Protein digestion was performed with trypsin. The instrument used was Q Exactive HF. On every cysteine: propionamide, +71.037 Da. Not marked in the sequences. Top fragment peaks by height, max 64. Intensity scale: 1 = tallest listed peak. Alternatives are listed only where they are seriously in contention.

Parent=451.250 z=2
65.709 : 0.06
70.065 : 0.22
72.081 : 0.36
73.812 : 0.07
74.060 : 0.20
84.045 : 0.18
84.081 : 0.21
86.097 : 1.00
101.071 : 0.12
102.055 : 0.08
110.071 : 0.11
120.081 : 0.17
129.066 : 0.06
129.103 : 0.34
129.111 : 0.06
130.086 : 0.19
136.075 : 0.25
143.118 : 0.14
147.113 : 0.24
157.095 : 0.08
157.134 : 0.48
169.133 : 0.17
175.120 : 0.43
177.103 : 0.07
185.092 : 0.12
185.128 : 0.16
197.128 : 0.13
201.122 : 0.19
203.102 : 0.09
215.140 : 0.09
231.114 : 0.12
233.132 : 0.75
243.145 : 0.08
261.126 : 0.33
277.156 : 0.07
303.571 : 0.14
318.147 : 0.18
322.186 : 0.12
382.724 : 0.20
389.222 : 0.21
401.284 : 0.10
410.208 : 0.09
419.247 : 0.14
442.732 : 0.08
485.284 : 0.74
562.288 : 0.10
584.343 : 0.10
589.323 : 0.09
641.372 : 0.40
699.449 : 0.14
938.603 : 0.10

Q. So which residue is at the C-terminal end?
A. Arginine (R)

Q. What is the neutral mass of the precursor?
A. With 1.00728 as the proton mass, (m/z − 1.00728) × 2 = 900.485 Da.

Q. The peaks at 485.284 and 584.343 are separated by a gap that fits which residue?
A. The gap amounts to 99.059; the matching residue is valine (V) at residue mass 99.068.

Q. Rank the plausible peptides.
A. M(+15.99)LGVPVNR [high, 95%]

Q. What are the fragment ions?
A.
70.065	imm. P
72.081	imm. V
86.097	imm. L/I
129.103	internal-GV-CO
157.095	internal-GV
175.120	y1
197.128	b2-CH4SO
233.132	a2
243.145	y4^2
261.126	b2
318.147	b3
419.247	prec-CH4SO^2
442.732	prec-NH3^2
485.284	y4
584.343	y5
641.372	y6

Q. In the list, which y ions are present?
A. y1, y4, y5 and y6.

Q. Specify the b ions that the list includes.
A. b2 and b3.

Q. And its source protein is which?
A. Xanthine dehydrogenase/oxidase (XDH, P80457), residues 779 to 786.